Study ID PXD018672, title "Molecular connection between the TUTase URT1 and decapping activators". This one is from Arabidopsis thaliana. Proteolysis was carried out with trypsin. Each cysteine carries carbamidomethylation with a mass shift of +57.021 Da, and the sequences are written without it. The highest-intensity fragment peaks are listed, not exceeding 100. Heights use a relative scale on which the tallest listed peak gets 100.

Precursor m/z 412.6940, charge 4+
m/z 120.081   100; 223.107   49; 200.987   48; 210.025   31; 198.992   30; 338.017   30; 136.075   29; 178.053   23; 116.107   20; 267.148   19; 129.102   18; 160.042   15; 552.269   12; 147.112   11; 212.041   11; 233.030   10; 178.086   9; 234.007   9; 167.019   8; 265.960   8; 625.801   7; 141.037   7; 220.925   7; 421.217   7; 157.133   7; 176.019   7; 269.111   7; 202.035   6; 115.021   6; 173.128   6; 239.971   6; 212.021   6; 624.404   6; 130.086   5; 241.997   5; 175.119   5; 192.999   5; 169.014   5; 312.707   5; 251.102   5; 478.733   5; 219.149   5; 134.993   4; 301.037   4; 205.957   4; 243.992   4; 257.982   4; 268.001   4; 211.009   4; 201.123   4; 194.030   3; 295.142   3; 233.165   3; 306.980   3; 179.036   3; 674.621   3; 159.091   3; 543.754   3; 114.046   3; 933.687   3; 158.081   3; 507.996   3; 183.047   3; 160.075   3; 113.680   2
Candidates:
- SYFFFDGRHNTEK: 0.99
Mods: none | Chemical formula: C76H102N20O22 | Monoisotopic mass: 1646.7478 Da | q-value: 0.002 | Neutral mass: 1646.747 Da | Order not shown by the fragments: S1-Y2, G7-E12
Assigned peaks: immonium F 120.081, y1-H2O 129.102, y1-NH3 130.086, immonium Y 136.075, y1 147.112, a2 223.107, b2 251.102, y7 2+ 421.217, y8 2+ 478.733, y9-NH3 2+ 543.754, y9 2+ 552.269, y10 2+ 625.801